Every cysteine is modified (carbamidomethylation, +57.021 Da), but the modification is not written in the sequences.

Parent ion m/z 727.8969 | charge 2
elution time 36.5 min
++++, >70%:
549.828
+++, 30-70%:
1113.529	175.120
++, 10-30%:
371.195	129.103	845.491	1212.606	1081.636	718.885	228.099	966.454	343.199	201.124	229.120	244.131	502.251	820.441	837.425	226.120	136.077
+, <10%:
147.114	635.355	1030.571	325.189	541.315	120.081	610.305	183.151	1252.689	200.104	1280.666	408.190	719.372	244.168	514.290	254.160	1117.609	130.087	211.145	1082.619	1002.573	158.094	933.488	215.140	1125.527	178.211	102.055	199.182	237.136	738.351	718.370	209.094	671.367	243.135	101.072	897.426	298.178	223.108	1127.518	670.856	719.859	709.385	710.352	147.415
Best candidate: [Acetyl]-GGAEPRPLPLSYR
Estimated confidence: 0.50
Next best: none
Measured neutral mass: 1453.779 Da
Ions assigned:
102.055: immonium E
136.077: immonium Y
158.094: y1-17
175.120: y1
183.151: int. PL-28
200.104: a3
201.124: int. LS
211.145: int. PL
228.099: b3
254.160: int. PR
298.178: int. PLS
408.190: y3-17
541.315: y9-17^2
549.828: y9^2
610.305: b6
635.355: y5
718.885: parent-18^2
820.441: b8
845.491: y7
1002.573: a10
1030.571: b10
1117.609: b11
1252.689: a12
1280.666: b12

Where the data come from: Sample conditions: run type: standard; material: synthetic tryptic peptide pool. Setup: Orbitrap Fusion ETD, HCD. Material: synthetic peptides.